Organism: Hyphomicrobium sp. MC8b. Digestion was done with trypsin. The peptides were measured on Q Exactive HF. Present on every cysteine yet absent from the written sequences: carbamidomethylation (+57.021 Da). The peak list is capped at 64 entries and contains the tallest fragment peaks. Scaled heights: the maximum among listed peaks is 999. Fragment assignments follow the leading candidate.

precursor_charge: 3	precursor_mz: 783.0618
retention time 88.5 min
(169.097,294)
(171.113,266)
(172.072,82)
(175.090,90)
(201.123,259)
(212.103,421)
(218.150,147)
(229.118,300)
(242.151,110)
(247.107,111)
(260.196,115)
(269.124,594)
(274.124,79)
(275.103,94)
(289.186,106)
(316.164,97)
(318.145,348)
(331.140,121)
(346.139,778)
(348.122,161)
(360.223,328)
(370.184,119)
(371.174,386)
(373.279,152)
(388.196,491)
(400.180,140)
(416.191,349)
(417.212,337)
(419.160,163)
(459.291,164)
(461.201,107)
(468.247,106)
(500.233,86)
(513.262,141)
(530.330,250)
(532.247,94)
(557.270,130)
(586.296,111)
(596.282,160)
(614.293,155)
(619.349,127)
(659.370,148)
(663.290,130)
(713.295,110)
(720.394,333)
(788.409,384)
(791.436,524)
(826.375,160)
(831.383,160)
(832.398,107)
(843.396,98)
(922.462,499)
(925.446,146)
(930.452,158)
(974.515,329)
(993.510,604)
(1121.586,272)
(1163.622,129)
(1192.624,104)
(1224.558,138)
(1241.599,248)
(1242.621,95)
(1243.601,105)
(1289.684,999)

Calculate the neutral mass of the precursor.
2346.164 Da, found by subtracting 1.00728 from the m/z and multiplying the difference by 3.

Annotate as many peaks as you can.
{"993.510": "y9+", "791.436": "y7+", "922.462": "y8+", "720.394": "y6+", "974.515": "y19++", "229.118": "b2+", "201.123": "a2+", "1241.599": "b13+", "419.160": "ATMD internal", "348.122": "TMD internal", "826.375": "b8-NH3+", "373.279": "y3+", "925.446": "b9-NH3+", "513.262": "b5+", "400.180": "b4+", "1224.558": "b13-NH3+", "1163.622": "y11+", "619.349": "y5+", "331.140": "IGC internal", "260.196": "y2+", "242.151": "AGL internal", "713.295": "b7-NH3+", "843.396": "b8+", "274.124": "AMA internal"}

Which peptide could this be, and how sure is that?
{"LDGNIGCLVNGAGLAMATMDIIK": "90%"}

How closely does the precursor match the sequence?
Compared with the calculated m/z (783.0655), the error amounts to -4.7 ppm.

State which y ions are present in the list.
y2, y3, y5, y6, y7, y8, y9, y11 and y19.